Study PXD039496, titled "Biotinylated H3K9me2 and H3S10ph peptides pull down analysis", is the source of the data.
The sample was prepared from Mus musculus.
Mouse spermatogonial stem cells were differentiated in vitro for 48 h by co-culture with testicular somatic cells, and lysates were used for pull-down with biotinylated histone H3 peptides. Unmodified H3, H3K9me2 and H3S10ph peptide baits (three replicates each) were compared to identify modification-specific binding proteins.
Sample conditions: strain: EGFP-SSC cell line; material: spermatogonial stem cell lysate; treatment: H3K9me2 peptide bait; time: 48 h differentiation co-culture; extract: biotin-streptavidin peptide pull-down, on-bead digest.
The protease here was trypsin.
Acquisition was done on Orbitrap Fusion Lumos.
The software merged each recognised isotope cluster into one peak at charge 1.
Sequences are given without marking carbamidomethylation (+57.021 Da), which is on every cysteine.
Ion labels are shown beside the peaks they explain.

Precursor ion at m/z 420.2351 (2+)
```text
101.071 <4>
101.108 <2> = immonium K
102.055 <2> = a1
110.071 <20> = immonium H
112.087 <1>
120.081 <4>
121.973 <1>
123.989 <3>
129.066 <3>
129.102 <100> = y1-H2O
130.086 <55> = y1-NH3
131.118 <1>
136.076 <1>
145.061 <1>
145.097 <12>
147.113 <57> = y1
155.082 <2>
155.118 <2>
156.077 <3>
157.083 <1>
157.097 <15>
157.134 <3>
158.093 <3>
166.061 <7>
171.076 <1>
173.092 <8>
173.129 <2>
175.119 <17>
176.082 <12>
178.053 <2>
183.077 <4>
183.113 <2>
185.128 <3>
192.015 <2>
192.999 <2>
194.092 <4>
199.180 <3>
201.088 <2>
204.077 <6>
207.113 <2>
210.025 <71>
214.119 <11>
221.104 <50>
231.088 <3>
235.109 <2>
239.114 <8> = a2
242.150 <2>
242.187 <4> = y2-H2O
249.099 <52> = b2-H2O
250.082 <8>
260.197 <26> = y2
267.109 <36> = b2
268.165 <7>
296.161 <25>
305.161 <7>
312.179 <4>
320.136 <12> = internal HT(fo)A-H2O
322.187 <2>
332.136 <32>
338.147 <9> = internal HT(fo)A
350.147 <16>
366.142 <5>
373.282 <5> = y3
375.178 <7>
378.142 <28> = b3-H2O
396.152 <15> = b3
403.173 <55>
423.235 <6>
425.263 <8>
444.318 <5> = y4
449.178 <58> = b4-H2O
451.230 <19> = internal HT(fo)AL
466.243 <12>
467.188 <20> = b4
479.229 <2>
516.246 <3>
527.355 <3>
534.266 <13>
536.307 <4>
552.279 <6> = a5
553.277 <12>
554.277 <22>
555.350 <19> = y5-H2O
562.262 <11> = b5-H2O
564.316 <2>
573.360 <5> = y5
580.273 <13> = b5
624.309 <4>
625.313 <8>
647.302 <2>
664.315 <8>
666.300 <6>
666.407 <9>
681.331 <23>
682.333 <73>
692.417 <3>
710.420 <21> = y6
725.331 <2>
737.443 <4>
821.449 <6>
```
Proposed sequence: EHT(fo)ALLK (90%)
Chemical formula: C37H62N10O12; Mass error: +0.9 ppm; Bonds covered: 6 of 6; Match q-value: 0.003; Precursor neutral mass: 838.456 Da; Order not shown by the fragments: none